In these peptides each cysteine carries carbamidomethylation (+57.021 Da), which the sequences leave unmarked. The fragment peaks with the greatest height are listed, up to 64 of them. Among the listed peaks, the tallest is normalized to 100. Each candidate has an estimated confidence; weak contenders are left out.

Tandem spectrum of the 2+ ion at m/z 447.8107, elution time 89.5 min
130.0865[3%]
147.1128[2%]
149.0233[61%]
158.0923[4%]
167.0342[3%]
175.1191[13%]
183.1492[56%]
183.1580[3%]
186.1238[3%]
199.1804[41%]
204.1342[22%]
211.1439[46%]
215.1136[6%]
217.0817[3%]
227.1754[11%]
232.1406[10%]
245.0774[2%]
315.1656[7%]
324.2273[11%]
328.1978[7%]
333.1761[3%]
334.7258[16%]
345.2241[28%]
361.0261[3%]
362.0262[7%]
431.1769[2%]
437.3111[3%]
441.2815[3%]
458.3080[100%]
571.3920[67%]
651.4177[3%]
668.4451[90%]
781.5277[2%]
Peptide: LLPLILGR
Probability correct: 99%
Next best: nothing close
Modified residues: none | Chemical formula: C43H79N11O9 | Monoisotopic mass: 893.6062 Da | Error: +0.7 ppm | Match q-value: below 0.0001 | Protein match: Enoyl reductase (ER) domain-containing protein (KK1_039938, A0A151R843) | Protein's organism: Cajanus cajan | Precursor neutral mass: 893.607 Da | Residues the ladder does not order: none
Marked peaks: 158.0923 -> y1-NH3; 175.1191 -> y1; 183.1492 -> int LP-CO; 199.1804 -> a2; 211.1439 -> int LP; 215.1136 -> y2-NH3; 227.1754 -> b2; 232.1406 -> y2; 324.2273 -> b3; 328.1978 -> y3-NH3; 334.7258 -> y6²⁺; 345.2241 -> y3; 437.3111 -> b4; 441.2815 -> y4-NH3; 458.3080 -> y4; 571.3920 -> y5; 651.4177 -> y6-NH3; 668.4451 -> y6; 781.5277 -> y7

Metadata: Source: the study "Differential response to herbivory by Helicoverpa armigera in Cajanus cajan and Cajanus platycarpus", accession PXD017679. The specimen is from Cajanus cajan. Sample details: material: leaf. Digestion protease: trypsin. Instrument | Q Exactive HF.